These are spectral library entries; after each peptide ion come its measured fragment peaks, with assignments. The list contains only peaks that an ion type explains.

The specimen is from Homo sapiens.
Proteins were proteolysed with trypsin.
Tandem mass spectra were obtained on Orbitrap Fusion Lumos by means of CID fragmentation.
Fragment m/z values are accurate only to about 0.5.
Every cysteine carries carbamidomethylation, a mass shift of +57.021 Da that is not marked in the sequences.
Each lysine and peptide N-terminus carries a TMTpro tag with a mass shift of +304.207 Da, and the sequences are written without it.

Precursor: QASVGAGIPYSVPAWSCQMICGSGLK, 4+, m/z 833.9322
438.3 (15) <b7++>
451.4 (28) <y1>
487.3 (4) <b2-NH3>
494.8 (31) <b8++>
504.4 (5) <b2>
564.4 (13) <y2>
621.4 (6) <y3>
690.4 (5) <b4>
772.9 (7) <y11++>
802.0 (11) <b14++>
818.4 (19) <b6>
866.0 (4) <y12++>
875.5 (32) <b7>
876.5 (11) <b7 M+1>
925.5 (5) <y6>
950.0 (40) <y14++>
988.6 (62) <b8>
989.7 (24) <b8 M+1>
999.5 (7) <y15++>
1164.1 (6) <y18-H2O++>
1173.1 (100) <y18++>
Reliability: secure

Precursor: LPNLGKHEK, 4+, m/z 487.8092
359.2 (74) <y3++>
418.2 (41) <b1>
451.4 (85) <y1>
452.3 (19) <y1 M+1>
457.1 (94) <b7+++>
483.5 (52) <p-H2O++++>
580.4 (48) <y2>
604.0 (71) <y5++>
616.4 (100) <b6++>
629.4 (54) <b3>
Reliability: secure

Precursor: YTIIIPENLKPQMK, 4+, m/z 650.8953
404.3 (65) <y4++>
451.3 (23) <y1>
565.0 (92) <y9+++>
620.4 (24) <y5++>
681.4 (14) <b9++>
795.5 (26) <b4>
796.4 (9) <b4 M+1>
807.5 (100) <y4>
808.4 (27) <y4 M+1>
847.0 (63) <y9++>
897.5 (78) <b10++>
908.6 (74) <b5>
909.6 (29) <b5 M+1>
Reliability: secure